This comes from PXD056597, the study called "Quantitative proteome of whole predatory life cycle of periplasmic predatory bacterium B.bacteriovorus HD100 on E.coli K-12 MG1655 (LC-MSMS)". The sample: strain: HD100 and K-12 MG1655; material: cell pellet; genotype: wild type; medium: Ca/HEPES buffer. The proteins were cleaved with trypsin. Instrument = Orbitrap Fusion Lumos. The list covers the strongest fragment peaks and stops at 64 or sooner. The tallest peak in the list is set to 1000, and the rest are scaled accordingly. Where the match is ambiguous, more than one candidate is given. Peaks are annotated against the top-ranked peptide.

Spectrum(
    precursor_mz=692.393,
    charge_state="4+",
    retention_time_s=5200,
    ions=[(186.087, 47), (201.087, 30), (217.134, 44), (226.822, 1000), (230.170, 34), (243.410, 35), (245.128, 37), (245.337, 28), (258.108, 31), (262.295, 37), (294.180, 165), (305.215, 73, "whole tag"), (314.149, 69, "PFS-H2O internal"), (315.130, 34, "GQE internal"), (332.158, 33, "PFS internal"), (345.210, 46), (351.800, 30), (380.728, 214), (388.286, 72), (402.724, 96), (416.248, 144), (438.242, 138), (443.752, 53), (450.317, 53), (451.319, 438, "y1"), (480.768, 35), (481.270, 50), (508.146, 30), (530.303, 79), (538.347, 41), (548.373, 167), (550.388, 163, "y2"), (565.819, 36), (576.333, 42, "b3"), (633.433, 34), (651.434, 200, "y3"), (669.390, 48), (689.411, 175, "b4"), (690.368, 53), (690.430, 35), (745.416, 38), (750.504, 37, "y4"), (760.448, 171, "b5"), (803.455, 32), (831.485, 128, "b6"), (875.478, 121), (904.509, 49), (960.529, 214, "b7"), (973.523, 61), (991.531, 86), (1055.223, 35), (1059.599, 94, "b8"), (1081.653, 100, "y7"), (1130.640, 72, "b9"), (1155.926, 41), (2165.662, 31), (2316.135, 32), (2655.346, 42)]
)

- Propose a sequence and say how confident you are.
  [TMTpro]-VDGLAAEVAQGQEIPFSVTVK[TMTpro] (99%)